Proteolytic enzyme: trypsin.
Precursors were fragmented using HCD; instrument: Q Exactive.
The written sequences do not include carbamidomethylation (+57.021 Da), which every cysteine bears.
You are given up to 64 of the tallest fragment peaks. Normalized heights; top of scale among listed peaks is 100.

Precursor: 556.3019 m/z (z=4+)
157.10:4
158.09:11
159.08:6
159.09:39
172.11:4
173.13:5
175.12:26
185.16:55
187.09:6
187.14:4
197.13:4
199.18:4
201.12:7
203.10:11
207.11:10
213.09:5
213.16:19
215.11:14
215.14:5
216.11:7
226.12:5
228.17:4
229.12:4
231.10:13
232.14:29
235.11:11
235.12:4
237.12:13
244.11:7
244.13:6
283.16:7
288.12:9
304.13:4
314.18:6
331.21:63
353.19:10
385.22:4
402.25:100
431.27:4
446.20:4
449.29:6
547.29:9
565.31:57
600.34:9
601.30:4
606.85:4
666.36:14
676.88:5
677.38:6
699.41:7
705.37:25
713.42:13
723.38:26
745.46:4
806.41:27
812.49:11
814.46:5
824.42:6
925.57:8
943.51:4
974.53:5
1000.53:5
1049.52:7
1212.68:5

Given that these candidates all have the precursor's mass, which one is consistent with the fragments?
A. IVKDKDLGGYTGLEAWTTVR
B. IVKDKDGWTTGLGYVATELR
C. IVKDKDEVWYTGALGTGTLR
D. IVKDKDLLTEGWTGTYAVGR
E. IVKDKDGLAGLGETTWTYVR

Candidate D. A count of matched b and y ions gives 4 for A, 3 for B, 3 for C, 15 for D and 4 for E.

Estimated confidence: 0.99
Identified fragments:
y1 175.12
y2 232.14
y3 331.21
y4 402.25
y5 565.31
y5²⁺ 283.16
y6 666.36
y7 723.38
y8 824.42
b2 213.16
b6 699.41
b7 812.49
b8 925.57
b11 1212.68
b11²⁺ 606.85
y1-NH3 158.09
y2-NH3 215.11
y3-NH3 314.18
y4-NH3 385.22
y7-H2O 705.37
y7-H2O²⁺ 353.19
y8-H2O 806.41
y10-H2O 1049.52
a2 185.16
int(VG) 157.10
int(TG) 159.08
int(LT-CO) 187.14
int(LT-H2O) 197.13
int(DL-CO) 201.12
int(TE-CO) 203.10
int(YA-CO) 207.11
int(TE-H2O) 213.09
int(LT) 215.14
int(GW-CO) 216.11
int(VK) 228.17
int(DL) 229.12
int(TE) 231.10
int(YA) 235.11
int(GW) 244.11
int(KD) 244.13
int(TEG) 288.12
int(WTGT) 446.20
immonium W 159.09